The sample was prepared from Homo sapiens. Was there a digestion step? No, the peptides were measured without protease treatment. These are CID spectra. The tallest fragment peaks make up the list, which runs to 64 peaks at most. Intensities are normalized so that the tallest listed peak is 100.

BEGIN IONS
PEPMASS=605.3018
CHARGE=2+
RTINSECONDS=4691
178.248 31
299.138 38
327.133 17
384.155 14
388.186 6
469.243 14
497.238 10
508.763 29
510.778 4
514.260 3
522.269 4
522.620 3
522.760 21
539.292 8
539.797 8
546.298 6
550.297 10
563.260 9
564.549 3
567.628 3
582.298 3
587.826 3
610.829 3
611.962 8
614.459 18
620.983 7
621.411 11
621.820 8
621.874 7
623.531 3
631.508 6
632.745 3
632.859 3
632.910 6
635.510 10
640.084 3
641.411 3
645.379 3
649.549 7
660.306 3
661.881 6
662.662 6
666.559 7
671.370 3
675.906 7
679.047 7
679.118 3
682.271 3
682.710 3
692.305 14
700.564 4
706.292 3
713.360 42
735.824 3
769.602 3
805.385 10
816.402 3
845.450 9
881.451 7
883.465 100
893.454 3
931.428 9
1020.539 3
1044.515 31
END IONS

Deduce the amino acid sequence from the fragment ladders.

The uncharged mass of the precursor at m/z 605.3018 (2+) is 1208.589 Da.

y ions read from the C-terminal end; the starting point is water plus a proton (19.018):
y? 550.297: +531.279 = an open gap
y? 713.360: +163.063 = Y
y? 883.465: +170.105 = a gap consistent with A + V, or G + L/I
MH+ minus the last y ion: 326.13 = maybe Y + Y

From the N-terminus, the b series, with one proton (1.007) as its origin:
b2 327.133: +326.126 = maybe Y + Y
b3 384.155: +57.022 = G
b4 497.238: +113.083 = L/I
b5 660.306: +163.068 = Y
b6 816.402: +156.096 = R
b7 931.428: +115.026 = D
b8 1044.515: +113.087 = L/I
Subtracting water and the last b ion from MH+: 147.07 = F

Partial sequence: <326.126>GLYRDLF. L is written for L/I.

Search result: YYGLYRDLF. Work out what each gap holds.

YY weighs 326.127, for the gap of 326.126.
Total: 1208.587 Da calculated, 1208.589 Da from the precursor.

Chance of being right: 99%
Marked peaks: {"299.138": "a2", "327.133": "b2", "384.155": "b3", "469.243": "a4", "497.238": "b4", "522.760": "b8++", "550.297": "y4", "660.306": "b5", "713.360": "y5", "816.402": "b6", "883.465": "y7", "931.428": "b7", "1044.515": "b8"}